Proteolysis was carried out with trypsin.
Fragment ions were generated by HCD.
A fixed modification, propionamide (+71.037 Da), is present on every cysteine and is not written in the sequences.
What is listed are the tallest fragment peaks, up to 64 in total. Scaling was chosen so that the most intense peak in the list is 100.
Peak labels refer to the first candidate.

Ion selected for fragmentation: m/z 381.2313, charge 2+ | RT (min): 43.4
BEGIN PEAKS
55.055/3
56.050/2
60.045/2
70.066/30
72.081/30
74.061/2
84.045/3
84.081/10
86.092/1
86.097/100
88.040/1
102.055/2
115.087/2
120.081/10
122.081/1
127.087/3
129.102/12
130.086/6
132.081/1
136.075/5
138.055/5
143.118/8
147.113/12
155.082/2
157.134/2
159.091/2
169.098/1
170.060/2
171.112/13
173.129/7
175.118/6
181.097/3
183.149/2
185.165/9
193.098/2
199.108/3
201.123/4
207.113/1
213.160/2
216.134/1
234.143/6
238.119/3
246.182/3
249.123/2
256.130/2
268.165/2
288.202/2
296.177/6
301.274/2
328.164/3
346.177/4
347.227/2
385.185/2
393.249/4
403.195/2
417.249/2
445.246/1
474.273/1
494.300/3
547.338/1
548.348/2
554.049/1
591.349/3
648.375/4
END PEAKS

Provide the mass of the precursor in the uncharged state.
760.448 Da, where the mass equals 2 times (m/z − 1.00728).

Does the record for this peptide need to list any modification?
No modifications to list.

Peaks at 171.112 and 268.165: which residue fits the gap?
The observed gap, 97.053, agrees with the residue mass of proline (P), 97.053.

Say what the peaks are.
86.097 [L/I immonium] | 72.081 [V immonium] | 70.066 [P immonium] | 171.112 [b2+] | 147.113 [y1+] | 129.102 [y1-H2O+] | 120.081 [F immonium] | 84.081 [K-NH3 immonium] | 143.118 [a2+] | 130.086 [y1-NH3+] | 296.177 [y5++] | 648.375 [y6+] | 393.249 [y3+] | 346.177 [int PTF] | 246.182 [y2+] | 199.108 [int PT] | 127.087 [int GP-CO] | 328.164 [int PTF-H2O] | 494.300 [y4+] | 238.119 [int GPT-H2O] | 181.097 [int PT-H2O] | 591.349 [y5+] | 74.061 [T immonium] | 249.123 [int TF] | 155.082 [int GP] | 256.130 [int GPT] | 403.195 [int GPTF] | 268.165 [b3+] | 445.246 [int PTFV]

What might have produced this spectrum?
LGPTFVK [near certain]

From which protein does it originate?
ABC1 atypical kinase-like domain-containing protein (PANT1444_LOCUS1696, A0A7S0E079, Phaeocystis antarctica), residues 239 to 245.